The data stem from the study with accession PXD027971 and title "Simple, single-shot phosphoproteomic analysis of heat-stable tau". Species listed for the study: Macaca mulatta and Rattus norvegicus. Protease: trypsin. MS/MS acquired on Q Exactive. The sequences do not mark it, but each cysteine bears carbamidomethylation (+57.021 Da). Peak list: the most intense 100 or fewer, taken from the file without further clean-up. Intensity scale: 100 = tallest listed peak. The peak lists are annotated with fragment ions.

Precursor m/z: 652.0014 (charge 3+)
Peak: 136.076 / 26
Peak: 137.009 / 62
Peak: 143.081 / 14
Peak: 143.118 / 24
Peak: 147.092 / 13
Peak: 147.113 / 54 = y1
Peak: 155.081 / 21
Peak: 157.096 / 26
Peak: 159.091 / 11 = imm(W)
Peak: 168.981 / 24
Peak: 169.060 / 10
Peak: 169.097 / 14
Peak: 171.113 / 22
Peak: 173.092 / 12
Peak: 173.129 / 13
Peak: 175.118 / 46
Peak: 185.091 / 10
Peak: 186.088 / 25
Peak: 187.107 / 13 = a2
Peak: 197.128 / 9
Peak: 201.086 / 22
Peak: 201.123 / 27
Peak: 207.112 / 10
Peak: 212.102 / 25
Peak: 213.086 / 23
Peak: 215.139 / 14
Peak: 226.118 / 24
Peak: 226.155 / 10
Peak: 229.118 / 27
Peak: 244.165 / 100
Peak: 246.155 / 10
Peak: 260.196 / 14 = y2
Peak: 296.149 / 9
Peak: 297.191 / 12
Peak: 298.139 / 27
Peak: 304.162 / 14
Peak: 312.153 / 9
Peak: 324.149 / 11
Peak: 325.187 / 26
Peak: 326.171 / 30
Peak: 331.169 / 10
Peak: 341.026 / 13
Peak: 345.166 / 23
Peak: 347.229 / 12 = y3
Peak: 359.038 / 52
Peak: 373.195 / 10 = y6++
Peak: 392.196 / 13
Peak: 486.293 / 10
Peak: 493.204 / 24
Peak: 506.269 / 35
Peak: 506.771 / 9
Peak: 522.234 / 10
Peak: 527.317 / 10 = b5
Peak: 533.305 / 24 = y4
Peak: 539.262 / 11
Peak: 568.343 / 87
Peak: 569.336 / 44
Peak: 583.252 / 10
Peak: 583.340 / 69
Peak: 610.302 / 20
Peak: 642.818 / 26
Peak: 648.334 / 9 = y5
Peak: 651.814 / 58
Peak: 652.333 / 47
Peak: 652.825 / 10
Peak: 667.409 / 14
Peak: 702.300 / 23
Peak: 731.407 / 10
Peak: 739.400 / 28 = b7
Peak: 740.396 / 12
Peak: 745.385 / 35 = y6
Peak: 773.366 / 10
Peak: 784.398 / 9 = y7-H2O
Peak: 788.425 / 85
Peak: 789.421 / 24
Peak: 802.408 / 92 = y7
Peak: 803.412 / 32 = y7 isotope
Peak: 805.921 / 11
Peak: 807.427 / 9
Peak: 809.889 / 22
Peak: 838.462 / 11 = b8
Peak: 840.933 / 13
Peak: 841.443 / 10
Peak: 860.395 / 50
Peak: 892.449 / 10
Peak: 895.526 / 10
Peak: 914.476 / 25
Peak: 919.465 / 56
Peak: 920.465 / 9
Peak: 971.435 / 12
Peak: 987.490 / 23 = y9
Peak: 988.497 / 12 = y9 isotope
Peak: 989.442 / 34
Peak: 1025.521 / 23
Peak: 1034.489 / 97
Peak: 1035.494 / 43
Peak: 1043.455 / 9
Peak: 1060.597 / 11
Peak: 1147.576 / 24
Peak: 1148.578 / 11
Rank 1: VDIKAPDVEGQGPDWSLK
P(correct): 99%
Lower-ranked matches: n/a
PTMs: none
Molecular formula: C87H136N22O29
Calculated mass: 1952.9844 Da
Mass error: -1.0 ppm
Matched intensity: 16%
Neutral mass: 1952.982 Da